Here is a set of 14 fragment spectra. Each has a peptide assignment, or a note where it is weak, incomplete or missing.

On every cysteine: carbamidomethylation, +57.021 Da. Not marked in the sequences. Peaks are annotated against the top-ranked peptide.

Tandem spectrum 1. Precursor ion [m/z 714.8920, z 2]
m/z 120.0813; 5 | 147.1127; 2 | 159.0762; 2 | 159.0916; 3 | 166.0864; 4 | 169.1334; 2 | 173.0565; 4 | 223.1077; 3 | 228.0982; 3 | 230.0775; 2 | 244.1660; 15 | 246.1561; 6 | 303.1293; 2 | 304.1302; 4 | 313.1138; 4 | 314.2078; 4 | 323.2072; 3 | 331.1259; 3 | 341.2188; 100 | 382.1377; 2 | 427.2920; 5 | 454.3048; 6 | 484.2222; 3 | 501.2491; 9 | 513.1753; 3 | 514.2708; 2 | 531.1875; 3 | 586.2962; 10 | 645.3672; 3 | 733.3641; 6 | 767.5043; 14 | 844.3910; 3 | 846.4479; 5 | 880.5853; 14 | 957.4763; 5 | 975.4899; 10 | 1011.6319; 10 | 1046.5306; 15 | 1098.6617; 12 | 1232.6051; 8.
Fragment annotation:
147.1127: y1
244.1660: y2
323.2072: y3-H2O
341.2188: y3
454.3048: y4
957.4763: b9-H2O
975.4899: b9
Assignment: M(ox)AKVSDIDVLPPK (tentative)

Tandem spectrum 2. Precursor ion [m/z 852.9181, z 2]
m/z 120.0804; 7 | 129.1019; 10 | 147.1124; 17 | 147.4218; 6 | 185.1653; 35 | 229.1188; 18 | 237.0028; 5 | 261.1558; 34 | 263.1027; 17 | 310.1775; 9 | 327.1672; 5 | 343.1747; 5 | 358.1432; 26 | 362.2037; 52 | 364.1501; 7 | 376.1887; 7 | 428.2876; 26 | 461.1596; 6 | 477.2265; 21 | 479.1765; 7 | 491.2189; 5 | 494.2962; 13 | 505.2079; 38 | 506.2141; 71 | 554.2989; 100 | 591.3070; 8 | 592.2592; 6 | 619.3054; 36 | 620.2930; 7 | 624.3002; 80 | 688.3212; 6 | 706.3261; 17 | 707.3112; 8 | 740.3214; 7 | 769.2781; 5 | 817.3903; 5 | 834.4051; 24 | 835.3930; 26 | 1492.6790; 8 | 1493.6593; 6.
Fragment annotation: none
Assignment: no peptide assigned

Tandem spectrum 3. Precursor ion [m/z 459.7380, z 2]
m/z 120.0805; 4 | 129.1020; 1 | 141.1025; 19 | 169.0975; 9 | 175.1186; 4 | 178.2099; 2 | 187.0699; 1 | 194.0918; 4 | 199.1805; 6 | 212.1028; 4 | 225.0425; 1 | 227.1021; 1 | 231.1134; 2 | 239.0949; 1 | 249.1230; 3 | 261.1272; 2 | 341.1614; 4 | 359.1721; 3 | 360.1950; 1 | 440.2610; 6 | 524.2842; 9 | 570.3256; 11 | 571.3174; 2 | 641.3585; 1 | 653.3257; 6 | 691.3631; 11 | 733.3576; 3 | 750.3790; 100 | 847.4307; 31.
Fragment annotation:
120.0805: immonium F
141.1025: a2
169.0975: b2
175.1186: y1
227.1021: internal PE
231.1134: internal TF-H2O
249.1230: internal TF
524.2842: y4
653.3257: y5
733.3576: y6-NH3
750.3790: y6
847.4307: y7
Assignment: APPETFTR (fairly confident)
Chemical formula: C41H63N11O13
Precursor error: +0.8 ppm
Protein: SID1 transmembrane family member 1-like isoform X1 (LOC113502501, A0A7E5WGR4)
Residues whose order the peaks leave open: T5-T7

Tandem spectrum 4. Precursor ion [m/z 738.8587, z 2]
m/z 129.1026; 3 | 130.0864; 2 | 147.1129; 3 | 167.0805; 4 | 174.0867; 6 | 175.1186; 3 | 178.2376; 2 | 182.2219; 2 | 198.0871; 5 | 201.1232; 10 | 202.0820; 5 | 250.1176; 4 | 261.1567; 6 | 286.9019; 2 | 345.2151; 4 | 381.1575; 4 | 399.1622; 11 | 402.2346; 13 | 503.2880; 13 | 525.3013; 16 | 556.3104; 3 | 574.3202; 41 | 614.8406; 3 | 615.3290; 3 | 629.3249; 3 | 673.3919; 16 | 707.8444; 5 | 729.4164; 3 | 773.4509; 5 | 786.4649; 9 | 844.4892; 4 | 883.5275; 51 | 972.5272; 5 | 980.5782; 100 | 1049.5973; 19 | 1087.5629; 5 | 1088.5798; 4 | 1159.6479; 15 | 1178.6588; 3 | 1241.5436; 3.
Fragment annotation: none
Assignment: unknown

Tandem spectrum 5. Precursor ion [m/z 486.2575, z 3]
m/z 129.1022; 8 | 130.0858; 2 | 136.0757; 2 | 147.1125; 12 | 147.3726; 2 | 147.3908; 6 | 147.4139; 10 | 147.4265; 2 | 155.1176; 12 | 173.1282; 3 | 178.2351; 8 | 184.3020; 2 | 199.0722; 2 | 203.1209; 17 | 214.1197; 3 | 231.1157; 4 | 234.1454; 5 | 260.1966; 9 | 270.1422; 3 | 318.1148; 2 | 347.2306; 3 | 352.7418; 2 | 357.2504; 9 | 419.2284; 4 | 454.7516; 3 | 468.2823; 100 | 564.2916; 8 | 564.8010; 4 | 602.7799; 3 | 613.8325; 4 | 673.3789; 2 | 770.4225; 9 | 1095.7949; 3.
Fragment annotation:
129.1022: y1-H2O
130.0858: y1-NH3
147.1125: y1
203.1209: a2
231.1157: b2
234.1454: y2
347.2306: y3
564.2916: y10²⁺
613.8325: y11²⁺
Assignment: VMVNNQHTVSLSK (fairly confident)
Chemical formula: C61H105N19O20S
Precursor error: +0.2 ppm
Protein: Uncharacterized protein LOC113491950 (LOC113491950, A0A7E5V9M9)
Residues whose order the peaks leave open: V1-M2, N4-S10

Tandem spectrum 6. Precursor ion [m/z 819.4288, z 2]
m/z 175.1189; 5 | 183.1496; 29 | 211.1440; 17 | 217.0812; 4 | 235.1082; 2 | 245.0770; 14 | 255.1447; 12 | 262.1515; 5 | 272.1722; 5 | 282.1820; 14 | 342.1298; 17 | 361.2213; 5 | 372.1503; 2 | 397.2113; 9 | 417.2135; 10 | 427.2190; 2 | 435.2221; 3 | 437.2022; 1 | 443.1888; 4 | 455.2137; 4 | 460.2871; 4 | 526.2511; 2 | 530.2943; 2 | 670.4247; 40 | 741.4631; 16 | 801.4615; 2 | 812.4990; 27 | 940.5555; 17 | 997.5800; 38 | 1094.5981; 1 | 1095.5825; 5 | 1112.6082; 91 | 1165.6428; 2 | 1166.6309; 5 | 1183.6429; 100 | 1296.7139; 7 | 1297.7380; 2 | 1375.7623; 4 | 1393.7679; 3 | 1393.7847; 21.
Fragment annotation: none
Assignment: no reliable match

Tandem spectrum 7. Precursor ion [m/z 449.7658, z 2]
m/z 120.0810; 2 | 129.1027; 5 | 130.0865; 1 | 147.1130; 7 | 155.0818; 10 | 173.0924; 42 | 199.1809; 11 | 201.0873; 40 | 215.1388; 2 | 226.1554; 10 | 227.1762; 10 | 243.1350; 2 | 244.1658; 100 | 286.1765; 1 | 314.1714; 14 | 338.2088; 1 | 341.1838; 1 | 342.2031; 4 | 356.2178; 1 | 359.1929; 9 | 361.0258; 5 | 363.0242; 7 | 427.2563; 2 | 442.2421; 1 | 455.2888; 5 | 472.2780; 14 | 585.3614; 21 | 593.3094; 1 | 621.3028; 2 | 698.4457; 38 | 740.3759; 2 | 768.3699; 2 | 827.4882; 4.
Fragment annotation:
129.1027: y1-H2O
130.0865: y1-NH3
147.1130: y1
173.0924: a2
199.1809: internal LL-CO
201.0873: b2
215.1388: internal EL-CO
226.1554: y2-H2O
227.1762: internal LL
243.1350: internal EL
244.1658: y2
286.1765: a3
314.1714: b3
338.2088: internal ELL-H2O
341.1838: y3-H2O
342.2031: internal LLD
356.2178: internal ELL
359.1929: y3
427.2563: b4
455.2888: internal LLLD
472.2780: y4
585.3614: y5
698.4457: y6
827.4882: y7
Assignment: AELLLDPK (confident)
Chemical formula: C41H71N9O13
Precursor error: -0.1 ppm
Residues whose order the peaks leave open: none

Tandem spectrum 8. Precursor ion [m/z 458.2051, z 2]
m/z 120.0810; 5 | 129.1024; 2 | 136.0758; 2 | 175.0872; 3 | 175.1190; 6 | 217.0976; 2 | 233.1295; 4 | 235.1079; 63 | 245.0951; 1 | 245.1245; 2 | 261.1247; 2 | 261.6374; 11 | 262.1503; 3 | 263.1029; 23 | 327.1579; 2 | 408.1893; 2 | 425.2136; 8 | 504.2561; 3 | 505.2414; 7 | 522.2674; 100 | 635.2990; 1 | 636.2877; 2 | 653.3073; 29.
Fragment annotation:
120.0810: immonium F
136.0758: immonium Y
175.1190: y1
233.1295: internal PY-CO
235.1079: a2
245.0951: b2-H2O
245.1245: y2-NH3
261.1247: internal PY
261.6374: y4²⁺
262.1503: y2
263.1029: b2
327.1579: y5²⁺
408.1893: y3-NH3
425.2136: y3
504.2561: y4-H2O
505.2414: y4-NH3
522.2674: y4
635.2990: y5-H2O
636.2877: y5-NH3
653.3073: y5
Assignment: DFMPYSR (fairly confident)
Chemical formula: C41H58N10O12S
Precursor error: +0.0 ppm
Residues whose order the peaks leave open: D1-F2

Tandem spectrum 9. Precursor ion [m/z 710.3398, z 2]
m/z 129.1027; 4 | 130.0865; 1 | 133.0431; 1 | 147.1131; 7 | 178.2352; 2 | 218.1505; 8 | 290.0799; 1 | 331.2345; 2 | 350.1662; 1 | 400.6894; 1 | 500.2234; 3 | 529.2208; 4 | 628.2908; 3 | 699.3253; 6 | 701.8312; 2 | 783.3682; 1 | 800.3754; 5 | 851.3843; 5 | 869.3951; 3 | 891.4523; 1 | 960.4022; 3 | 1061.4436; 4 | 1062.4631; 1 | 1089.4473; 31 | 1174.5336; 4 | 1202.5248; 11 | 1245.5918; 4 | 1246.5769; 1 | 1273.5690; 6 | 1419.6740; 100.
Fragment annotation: none
Assignment: no reliable match

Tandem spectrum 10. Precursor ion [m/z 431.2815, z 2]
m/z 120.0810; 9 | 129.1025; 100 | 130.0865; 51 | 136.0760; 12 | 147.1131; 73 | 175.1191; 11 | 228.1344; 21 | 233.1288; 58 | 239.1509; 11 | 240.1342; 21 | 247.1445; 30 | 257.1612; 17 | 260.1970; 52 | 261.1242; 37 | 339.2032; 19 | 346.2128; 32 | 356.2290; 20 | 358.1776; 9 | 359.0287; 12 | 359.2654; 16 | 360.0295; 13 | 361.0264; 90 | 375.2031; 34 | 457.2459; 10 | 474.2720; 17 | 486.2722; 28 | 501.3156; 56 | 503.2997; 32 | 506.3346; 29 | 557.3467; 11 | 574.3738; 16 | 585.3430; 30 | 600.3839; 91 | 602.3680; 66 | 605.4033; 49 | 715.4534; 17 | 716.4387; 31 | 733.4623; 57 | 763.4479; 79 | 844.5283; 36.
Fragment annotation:
120.0810: immonium F
129.1025: y1-H2O
130.0865: y1-NH3
147.1131: y1
228.1344: internal QV
239.1509: b2-H2O
240.1342: b2-NH3
247.1445: internal VF
257.1612: b2
260.1970: y2
339.2032: b3-NH3
346.2128: internal VFV
356.2290: b3
359.2654: y3
375.2031: internal QVF
474.2720: internal QVFV
486.2722: b4-NH3
503.2997: b4
506.3346: y4
574.3738: a5
585.3430: b5-NH3
602.3680: b5
605.4033: y5
715.4534: b6
716.4387: y6-NH3
733.4623: y6
Assignment: KQVFVIK (confident)
Chemical formula: C42H72N10O9
Precursor error: +0.1 ppm
Residues whose order the peaks leave open: none

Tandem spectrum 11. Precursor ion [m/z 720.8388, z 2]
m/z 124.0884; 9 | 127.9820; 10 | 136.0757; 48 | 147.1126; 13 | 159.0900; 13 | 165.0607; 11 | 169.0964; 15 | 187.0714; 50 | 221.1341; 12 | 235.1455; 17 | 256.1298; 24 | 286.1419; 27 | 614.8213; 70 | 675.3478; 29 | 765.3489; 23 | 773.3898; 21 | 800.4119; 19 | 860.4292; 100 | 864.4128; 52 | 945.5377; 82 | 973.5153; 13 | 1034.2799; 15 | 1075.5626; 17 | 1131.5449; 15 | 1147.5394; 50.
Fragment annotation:
136.0757: immonium Y
147.1126: y1
187.0714: b2
286.1419: b3
765.3489: y7
800.4119: y8-CH4SO
864.4128: y8
Assignment: GEVYQVDDAM(ox)LGK (leaning)

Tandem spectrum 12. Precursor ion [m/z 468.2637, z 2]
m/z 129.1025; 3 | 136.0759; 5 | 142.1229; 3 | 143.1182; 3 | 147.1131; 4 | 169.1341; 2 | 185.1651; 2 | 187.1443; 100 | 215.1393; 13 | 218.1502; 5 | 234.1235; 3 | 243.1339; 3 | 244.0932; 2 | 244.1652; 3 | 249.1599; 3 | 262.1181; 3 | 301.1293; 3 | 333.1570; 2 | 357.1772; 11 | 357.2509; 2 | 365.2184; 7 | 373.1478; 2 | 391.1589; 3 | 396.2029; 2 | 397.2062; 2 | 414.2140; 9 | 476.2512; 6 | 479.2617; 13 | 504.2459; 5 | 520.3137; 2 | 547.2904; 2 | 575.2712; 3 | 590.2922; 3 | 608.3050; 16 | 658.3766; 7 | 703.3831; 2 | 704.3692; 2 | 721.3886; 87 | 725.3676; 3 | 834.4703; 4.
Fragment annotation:
129.1025: y1-H2O
147.1131: y1
187.1443: a2
215.1393: b2
218.1502: y2
234.1235: internal NF-CO
243.1339: internal LE
244.0932: internal EN
262.1181: internal NF
333.1570: internal NFA
357.1772: internal LEN
365.2184: y3
373.1478: internal ENF-H2O
391.1589: internal ENF
479.2617: y4
504.2459: internal LENF
590.2922: y5-H2O
608.3050: y5
703.3831: y6-H2O
704.3692: y6-NH3
721.3886: y6
834.4703: y7
Assignment: TILENFAK (confident)
Chemical formula: C43H70N10O13
Precursor error: +0.5 ppm
Protein: Palmitoyltransferase (LOC113499166, A0A7E5W3X5)
Residues whose order the peaks leave open: none

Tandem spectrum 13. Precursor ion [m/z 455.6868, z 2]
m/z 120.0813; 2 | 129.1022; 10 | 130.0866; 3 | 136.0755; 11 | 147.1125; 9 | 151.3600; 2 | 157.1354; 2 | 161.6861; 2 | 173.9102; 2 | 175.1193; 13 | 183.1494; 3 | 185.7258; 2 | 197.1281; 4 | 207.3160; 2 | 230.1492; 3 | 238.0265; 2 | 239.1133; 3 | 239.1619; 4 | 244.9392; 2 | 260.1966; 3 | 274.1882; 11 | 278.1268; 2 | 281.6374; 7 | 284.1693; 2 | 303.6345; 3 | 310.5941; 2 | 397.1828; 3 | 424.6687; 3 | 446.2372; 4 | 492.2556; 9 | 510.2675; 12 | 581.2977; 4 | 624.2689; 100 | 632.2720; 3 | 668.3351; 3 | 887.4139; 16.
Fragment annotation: none
Assignment: unassigned

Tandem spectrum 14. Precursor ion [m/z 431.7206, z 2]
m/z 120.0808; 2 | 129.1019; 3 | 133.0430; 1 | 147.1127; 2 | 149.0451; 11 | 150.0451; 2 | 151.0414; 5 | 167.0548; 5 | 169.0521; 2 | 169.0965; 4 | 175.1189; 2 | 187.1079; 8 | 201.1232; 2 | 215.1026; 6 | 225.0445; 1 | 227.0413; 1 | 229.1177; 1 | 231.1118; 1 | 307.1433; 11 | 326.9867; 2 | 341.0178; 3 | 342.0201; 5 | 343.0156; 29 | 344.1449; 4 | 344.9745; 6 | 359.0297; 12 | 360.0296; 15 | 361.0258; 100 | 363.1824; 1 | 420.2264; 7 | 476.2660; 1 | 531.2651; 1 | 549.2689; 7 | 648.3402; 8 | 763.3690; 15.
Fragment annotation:
129.1019: y1-H2O
133.0430: immonium C(cam)
147.1127: y1
187.1079: a2
215.1026: b2
307.1433: y2
344.1449: internal DVE
420.2264: y3
531.2651: y4-H2O
549.2689: y4
648.3402: y5
763.3690: y6
Assignment: VDVELCK (confident)
Chemical formula: C36H63N9O13S
Precursor error: +0.0 ppm
Residues whose order the peaks leave open: none

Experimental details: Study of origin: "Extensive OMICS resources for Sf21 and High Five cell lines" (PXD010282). The study's record names Spodoptera frugiperda and Trichoplusia ni. Peptides were produced with trypsin as the protease. Charge deconvolution was applied to those fragments whose charge was readable.